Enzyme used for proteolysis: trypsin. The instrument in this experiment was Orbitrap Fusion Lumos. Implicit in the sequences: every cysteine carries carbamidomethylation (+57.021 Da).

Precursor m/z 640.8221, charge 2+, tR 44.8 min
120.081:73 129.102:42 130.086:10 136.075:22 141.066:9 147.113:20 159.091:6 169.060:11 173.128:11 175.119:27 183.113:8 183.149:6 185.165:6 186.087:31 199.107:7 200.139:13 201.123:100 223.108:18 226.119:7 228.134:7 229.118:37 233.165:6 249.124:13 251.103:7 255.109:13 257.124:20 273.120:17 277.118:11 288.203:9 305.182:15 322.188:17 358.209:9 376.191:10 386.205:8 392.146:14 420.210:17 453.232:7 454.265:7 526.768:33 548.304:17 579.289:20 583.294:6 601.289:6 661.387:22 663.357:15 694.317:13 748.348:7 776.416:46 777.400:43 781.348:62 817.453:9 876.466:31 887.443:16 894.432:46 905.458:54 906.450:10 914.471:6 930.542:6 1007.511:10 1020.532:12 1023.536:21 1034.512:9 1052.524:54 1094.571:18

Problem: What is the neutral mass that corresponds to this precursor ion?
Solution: First m/z − 1.00728, then × 2: 1279.630 Da.

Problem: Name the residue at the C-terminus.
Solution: Lysine, K.

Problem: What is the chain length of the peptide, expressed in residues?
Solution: A total of 11 residues.

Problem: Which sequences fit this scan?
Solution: DLFEDLKDGTK
ID confidence: confident

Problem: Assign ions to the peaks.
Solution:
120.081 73 Imm-F
129.102 42 y1-H2O
130.086 10 y1-NH3
136.075 22 none
141.066 9 none
147.113 20 y1
159.091 6 none
169.060 11 none
173.128 11 none
175.119 27 none
183.113 8 none
183.149 6 none
185.165 6 none
186.087 31 none
199.107 7 none
200.139 13 none
201.123 100 a2
223.108 18 none
226.119 7 none
228.134 7 none
229.118 37 b2
233.165 6 none
249.124 13 FE-CO internal
251.103 7 none
255.109 13 none
257.124 20 none
273.120 17 none
277.118 11 FE internal
288.203 9 none
305.182 15 y3
322.188 17 none
358.209 9 none
376.191 10 b3
386.205 8 none
392.146 14 FED internal
420.210 17 y4
453.232 7 y8++
454.265 7 none
526.768 33 y9++
548.304 17 y5
579.289 20 none
583.294 6 none
601.289 6 none
661.387 22 y6
663.357 15 none
694.317 13 none
748.348 7 none
776.416 46 y7
777.400 43 none
781.348 62 none
817.453 9 none
876.466 31 none
887.443 16 y8-H2O
894.432 46 none
905.458 54 y8
906.450 10 none
914.471 6 none
930.542 6 none
1007.511 10 none
1020.532 12 none
1023.536 21 none
1034.512 9 y9-H2O
1052.524 54 y9
1094.571 18 none

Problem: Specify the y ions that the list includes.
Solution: y1, y3, y4, y5, y6, y7, y8 and y9.